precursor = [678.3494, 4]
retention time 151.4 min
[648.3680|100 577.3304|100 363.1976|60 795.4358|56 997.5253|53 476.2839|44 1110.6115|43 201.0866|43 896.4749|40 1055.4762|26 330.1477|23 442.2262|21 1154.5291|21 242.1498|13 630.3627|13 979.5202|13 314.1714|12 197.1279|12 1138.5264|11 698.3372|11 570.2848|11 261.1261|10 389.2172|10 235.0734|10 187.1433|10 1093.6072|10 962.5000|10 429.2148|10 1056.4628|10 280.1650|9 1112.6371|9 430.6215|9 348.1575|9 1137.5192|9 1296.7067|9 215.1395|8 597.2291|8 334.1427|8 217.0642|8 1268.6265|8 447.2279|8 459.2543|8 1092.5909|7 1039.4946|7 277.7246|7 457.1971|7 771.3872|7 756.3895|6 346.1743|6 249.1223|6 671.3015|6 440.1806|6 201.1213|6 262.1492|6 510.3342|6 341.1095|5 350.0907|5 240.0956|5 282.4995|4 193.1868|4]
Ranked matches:
1. AELQQQDNQVLM[+15.9949]SVITTFATITSR (99%)
Mods: oxidation on M12
Chemical formula: C115H192N32O41S
Matched intensity: 86%
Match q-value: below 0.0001
Protein: MFN2 (MEDL_27245, A0A8S3RX23)
Observed mass: 2709.368 Da
Ion assignments:
ion	m/z
int. IT-28	187.14
int. IT-18	197.13
b2	201.09
int. IT	215.14
int. M[+15.9949]S-18	217.06
int. M[+15.9949]S	235.07
int. LQ	242.15
int. TF	249.12
int. LM[+15.9949]	261.13
y2	262.15
y5-18^2+	280.17
b3	314.17
int. LM[+15.9949]S-18	330.15
int. M[+15.9949]SV	334.14
y3-17	346.17
int. LM[+15.9949]S	348.16
y3	363.20
y7-18^2+	389.22
b4	442.23
int. VLM[+15.9949]S	447.23
y4-17	459.25
y4	476.28
b5	570.28
y5	577.33
y6-18	630.36
y6	648.37
b6	698.34
y7	795.44
y8	896.47
y9-18	979.52
y9	997.53
b9	1055.48
y10-18	1092.59
y10-17	1093.61
y10	1110.61
b10-17	1137.52
b10-17 isotope	1138.53
b10	1154.53
y12	1296.71

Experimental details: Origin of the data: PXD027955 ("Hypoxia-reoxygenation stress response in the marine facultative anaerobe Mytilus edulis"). Source species: Mytilus edulis. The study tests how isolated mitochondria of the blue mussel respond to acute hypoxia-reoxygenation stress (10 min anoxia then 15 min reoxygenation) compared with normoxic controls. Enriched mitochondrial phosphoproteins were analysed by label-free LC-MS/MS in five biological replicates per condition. Experimental condition: material: digestive gland mitochondria; extract: phosphoprotein enrichment; treatment: hypoxia-reoxygenation (10 min anoxia, 15 min reoxygenation). Enzymatic digestion was performed using trypsin. Data were collected on Q Exactive.